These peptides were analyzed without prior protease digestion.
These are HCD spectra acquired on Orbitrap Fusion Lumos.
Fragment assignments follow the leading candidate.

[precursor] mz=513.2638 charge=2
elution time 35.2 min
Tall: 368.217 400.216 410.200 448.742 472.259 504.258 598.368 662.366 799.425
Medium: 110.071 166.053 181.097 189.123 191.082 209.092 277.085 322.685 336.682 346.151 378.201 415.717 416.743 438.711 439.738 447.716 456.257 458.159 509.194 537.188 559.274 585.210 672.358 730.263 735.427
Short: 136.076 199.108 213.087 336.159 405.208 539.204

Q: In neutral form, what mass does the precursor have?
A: M = (m/z − 1.00728) × 2 = 1024.513 Da.

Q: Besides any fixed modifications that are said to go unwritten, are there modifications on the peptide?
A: Yes, this peptide carries oxidation on M7.

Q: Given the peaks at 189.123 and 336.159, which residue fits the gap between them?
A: With a residue mass of 147.035, methionine (M) with oxidation matches the gap of 147.036.

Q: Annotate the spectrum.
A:
110.071  immonium H
189.123  y2
199.108  a2
209.092  b2-H2O
336.159  y3
336.682  b6-H2O^2
346.151  b3-H2O
368.217  y7-CH4SO^2
400.216  y7^2
410.200  b7-H2O^2
416.743  y8-CH4SO^2
438.711  b8-H2O^2
447.716  b8^2
448.742  y8^2
504.258  precursor-H2O^2
559.274  b5-H2O
598.368  y6-CH4SO
662.366  y6
672.358  b6-H2O
735.427  y7-CH4SO
799.425  y7

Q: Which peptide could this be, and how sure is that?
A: EPHGRIM[Oxidation]GL
Est. probability: 99%

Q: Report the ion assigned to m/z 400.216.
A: The identity of the m/z 400.216 peak is y7^2: the last 7 residues (HGRIMGL), charge 2+.

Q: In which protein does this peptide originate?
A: Serine hydroxymethyltransferase, cytosolic (SHMT1, P34896), residues 133 to 141.

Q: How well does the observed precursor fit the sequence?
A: A theoretical m/z of 513.2635 puts the error at +0.6 ppm.

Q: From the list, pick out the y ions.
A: y2, y3, y6, y7 and y8.